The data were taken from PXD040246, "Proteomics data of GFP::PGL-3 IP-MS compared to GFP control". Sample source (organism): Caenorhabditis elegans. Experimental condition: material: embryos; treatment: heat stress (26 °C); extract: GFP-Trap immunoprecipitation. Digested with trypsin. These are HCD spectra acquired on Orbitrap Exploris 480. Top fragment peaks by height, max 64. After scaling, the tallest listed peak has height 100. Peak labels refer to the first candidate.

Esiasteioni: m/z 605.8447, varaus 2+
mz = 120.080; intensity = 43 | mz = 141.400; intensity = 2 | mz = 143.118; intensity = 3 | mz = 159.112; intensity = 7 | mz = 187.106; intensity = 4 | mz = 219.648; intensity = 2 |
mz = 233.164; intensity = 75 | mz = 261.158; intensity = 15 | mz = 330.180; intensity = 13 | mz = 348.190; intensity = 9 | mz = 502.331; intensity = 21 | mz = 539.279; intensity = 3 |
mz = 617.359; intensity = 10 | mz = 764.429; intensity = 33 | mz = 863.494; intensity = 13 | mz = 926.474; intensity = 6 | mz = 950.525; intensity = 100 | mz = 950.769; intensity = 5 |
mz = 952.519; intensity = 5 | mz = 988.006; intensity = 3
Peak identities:
y4: 502.331
y5: 617.359
y6: 764.429
y7: 863.494
y8: 950.525
b2: 261.158
b3: 348.190
b3-H2O: 330.180
a2: 233.164
internal SV-CO: 159.112
internal SV: 187.106
imm F: 120.080
Proposed sequence: FISVFDIITR
P(correct): 0.99
Elemental formula: C58H91N13O15 | Calculated monoisotopic mass: 1209.6758 Da | Error: -0.8 ppm | Intensity explained: 92% | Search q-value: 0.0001 | Protein match: CAP-G condensin subunit (capg-2, Q20818) | Position in protein: 337-346 | Order not fixed by the main ion series: F1-I2, I7-R10